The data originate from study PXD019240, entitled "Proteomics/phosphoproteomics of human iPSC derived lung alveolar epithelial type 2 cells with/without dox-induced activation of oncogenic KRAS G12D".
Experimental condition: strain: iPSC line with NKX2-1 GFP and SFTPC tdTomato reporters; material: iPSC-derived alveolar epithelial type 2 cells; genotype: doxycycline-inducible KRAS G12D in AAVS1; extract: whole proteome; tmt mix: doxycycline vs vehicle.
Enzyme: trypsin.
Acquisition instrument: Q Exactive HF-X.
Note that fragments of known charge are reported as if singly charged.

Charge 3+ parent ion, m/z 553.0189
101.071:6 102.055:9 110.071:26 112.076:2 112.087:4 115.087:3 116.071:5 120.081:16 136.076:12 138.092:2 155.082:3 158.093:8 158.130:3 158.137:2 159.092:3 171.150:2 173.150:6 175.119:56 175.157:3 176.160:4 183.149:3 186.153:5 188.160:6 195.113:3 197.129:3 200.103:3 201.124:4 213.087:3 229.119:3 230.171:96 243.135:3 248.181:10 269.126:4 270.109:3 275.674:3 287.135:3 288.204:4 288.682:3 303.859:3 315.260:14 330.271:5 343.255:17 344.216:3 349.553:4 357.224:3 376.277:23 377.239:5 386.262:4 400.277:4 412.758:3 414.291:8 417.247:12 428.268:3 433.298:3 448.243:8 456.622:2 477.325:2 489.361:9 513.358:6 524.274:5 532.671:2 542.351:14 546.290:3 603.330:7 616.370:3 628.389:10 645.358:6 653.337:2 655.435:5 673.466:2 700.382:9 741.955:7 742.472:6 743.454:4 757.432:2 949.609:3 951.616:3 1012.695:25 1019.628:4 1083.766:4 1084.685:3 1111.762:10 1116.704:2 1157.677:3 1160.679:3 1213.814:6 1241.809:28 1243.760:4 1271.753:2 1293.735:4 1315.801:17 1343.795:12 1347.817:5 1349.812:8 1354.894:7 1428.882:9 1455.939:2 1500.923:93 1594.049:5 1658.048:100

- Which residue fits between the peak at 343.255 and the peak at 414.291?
  Delta = 71.036; match: alanine (A) (residue mass 71.037).

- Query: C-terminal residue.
  Arginine (R)

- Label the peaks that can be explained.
  * 175.119 = y1 +R
* 417.247 = y3 +LE
* 546.290 = y4 +E
* 645.358 = y5 +V
* 1243.760 = y8 +QLK(tmt)
* 343.255 = b1 +(tmt)-L
* 414.291 = b2 +A
* 542.351 = b3 +Q
* 655.435 = b4 +L
* 1012.695 = b5 +K(tmt)
* 1111.762 = b6 +V
* 158.093 = y1-17
* 287.135 = y2-17
* 315.260 = a1
* 1083.766 = a6
* 101.071 = imm(Q)
* 102.055 = imm(E)
* 112.087 = imm(R-17)
* 230.171 = whole tag

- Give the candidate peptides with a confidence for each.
  (tmt)-LAQLK(tmt)VELER (very high, 99%)

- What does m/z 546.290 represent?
  At m/z 546.290: y4, corresponding to the last 4 residues (ELER), charge 1+.